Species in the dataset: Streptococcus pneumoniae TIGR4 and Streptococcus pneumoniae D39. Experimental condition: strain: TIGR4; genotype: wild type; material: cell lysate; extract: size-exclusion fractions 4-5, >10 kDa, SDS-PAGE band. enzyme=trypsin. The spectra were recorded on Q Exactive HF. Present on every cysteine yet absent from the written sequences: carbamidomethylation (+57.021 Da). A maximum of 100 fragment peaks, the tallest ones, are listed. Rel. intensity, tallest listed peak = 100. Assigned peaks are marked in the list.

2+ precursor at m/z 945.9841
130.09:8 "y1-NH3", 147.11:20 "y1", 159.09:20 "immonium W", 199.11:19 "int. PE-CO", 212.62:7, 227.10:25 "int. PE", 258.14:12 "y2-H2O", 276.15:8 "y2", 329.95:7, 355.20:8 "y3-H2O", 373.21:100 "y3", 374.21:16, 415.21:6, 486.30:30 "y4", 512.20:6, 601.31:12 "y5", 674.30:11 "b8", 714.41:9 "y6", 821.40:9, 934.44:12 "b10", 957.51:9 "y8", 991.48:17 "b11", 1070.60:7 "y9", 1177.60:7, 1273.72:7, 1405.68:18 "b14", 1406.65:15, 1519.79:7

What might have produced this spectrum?
KGTGAGSDFLGWLDLPEK
Probability correct: 99%